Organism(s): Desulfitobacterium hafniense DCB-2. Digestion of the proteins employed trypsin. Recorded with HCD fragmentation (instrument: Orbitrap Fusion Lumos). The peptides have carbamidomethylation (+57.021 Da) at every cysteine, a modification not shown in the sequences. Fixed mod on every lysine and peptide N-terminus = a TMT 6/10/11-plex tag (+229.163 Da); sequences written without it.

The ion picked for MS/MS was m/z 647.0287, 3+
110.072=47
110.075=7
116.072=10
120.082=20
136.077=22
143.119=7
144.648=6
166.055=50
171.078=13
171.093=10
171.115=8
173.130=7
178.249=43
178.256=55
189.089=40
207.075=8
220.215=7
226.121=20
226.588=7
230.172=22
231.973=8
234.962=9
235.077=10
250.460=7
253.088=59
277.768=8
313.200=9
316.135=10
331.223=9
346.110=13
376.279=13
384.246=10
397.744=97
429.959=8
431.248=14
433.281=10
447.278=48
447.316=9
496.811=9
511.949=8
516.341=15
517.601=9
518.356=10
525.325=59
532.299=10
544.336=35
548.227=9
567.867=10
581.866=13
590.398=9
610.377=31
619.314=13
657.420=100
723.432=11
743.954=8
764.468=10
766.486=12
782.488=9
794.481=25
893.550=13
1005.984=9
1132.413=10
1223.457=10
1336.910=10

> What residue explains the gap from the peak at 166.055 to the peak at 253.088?
The gap comes to 87.033. The residue that fits is serine (S), residue mass 87.032.

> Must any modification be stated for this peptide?
Yes, list oxidation on M17.

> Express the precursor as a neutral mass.
1938.064 Da. Working: subtract the proton mass 1.00728 from the m/z, then multiply by 3.

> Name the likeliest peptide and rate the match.
SNILHVVGLGPAGLESM[Oxidation] [99%]

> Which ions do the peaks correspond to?
110.072  Imm-H
143.119  internal GL-CO
166.055  y1
171.115  internal GL
189.089  y2-CH4SO
226.121  internal GPA
230.172  whole tag
235.077  y2-H2O
253.088  y2
397.744  b5++
431.248  b2
447.278  b6++
496.811  b7++
516.341  a3
525.325  b8++
544.336  b3
581.866  b9++
610.377  b10++
657.420  b4
766.486  a5
794.481  b5
893.550  b6

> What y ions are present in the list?
y1 and y2.

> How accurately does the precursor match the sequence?
A theoretical m/z of 647.0222 puts the error at +10.1 ppm.

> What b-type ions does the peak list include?
b2, b3, b4, b5, b6, b7, b8, b9 and b10.

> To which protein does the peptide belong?
MazG family protein (Dhaf_0134, B8FZC0), residues 2 to 18.